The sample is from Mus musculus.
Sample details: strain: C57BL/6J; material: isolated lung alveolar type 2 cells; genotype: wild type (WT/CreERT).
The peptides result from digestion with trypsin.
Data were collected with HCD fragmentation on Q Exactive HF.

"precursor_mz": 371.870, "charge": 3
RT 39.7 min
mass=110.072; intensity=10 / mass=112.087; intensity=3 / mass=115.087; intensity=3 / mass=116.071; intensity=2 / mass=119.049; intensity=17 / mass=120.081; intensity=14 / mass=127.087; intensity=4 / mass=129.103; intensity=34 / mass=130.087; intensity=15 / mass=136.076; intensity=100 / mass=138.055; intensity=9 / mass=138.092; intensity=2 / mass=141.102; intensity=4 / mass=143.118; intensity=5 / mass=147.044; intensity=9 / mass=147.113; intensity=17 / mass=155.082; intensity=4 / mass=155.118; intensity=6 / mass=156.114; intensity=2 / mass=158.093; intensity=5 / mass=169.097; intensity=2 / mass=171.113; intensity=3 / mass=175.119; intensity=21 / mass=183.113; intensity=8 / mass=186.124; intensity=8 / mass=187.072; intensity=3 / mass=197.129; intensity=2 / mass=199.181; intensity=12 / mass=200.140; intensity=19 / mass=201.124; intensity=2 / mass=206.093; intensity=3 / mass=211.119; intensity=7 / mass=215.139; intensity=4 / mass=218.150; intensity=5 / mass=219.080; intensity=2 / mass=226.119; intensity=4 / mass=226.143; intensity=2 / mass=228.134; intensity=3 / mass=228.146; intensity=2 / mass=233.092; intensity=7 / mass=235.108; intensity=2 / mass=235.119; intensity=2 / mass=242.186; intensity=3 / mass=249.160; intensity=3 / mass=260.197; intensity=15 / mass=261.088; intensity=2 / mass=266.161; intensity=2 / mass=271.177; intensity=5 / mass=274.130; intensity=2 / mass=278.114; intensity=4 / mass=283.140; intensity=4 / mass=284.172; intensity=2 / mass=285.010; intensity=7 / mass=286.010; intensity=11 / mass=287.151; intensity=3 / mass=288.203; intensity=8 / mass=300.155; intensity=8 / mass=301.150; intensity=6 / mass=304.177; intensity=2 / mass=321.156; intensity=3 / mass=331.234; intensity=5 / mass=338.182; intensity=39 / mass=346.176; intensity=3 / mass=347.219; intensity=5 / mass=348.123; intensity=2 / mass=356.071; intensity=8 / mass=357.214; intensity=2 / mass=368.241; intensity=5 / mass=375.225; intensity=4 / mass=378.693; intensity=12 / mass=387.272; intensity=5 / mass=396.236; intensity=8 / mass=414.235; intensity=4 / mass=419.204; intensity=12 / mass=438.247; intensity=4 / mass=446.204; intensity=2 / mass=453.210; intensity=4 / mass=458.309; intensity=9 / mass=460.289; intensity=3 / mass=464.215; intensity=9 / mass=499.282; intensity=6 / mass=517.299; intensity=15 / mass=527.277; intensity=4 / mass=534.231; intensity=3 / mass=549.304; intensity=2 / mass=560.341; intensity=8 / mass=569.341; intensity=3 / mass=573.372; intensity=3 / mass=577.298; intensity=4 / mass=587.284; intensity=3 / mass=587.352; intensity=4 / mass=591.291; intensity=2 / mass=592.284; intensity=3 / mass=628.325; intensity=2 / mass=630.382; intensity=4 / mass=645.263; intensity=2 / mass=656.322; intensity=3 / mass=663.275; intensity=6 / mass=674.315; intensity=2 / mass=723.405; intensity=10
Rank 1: YNLYGKDLK
Confidence: near certain
Formula: C52H80N12O15; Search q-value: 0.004; Precursor neutral mass: 1112.588 Da; Residues the ladder does not order: Y1-N2, G5-K6
Peak annotations: 147.113 [y1], 260.197 [y2], 375.225 [y3], 560.341 [y5], 723.405 [y6], 278.114 [b2], 129.103 [y1-H2O], 130.087 [y1-NH3], 242.186 [y2-H2O], 357.214 [y3-H2O], 261.088 [b2-NH3], 301.150 [GKD internal], 414.235 [GKDL internal], 464.215 [YGKD internal], 136.076 [immonium Y]